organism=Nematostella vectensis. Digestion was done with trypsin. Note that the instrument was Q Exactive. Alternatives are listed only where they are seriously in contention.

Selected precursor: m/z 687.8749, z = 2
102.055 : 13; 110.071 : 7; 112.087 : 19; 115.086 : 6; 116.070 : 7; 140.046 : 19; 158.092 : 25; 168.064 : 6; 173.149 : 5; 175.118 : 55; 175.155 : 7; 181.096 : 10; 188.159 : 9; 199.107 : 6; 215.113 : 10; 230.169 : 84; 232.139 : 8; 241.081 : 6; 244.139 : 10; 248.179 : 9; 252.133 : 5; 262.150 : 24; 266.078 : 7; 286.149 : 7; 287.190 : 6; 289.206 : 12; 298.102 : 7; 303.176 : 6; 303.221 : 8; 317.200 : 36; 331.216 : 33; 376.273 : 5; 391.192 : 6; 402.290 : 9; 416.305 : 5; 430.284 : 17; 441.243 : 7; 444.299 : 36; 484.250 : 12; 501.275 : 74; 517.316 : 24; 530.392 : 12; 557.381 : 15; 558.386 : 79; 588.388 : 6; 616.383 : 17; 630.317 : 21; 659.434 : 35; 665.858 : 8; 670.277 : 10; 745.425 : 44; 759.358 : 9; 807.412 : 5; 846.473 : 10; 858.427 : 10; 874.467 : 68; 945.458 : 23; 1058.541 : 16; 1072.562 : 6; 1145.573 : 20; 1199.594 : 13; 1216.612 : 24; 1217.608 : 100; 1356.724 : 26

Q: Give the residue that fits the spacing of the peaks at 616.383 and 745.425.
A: The distance between the peaks is 129.042, which fits the residue mass of glutamate (E), 129.043.

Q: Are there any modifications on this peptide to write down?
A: Yes, it bears a TMT 6/10/11-plex tag on the N-terminus.

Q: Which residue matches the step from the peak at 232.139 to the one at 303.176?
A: Here the gap is 71.037, a match for alanine (A) with its residue mass of 71.037.

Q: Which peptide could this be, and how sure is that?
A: (tmt)-SLSVEEPTAGR (prob. 99%)

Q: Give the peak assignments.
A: immonium E at 102.055 | immonium R-NH3 at 112.087 | y1-NH3 at 158.092 | y1 at 175.118 | internal PT-H2O at 181.096 | internal PT at 199.107 | y2-NH3 at 215.113 | whole tag at 230.169 | y2 at 232.139 | y3-NH3 at 286.149 | a1 at 289.206 | y3 at 303.176 | b1 at 317.200 | a2 at 402.290 | b2 at 430.284 | y5-NH3 at 484.250 | y5 at 501.275 | b3 at 517.316 | a4 at 588.388 | b4 at 616.383 | y6 at 630.317 | b5 at 745.425 | y7 at 759.358 | a6 at 846.473 | y8 at 858.427 | b6 at 874.467 | y9 at 945.458 | y10 at 1058.541 | b8 at 1072.562

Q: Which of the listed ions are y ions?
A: y1, y2, y3, y5, y6, y7, y8, y9 and y10.

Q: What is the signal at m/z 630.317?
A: The ion y6 gives the peak at m/z 630.317; it corresponds to the last 6 residues (EPTAGR), charge 1+.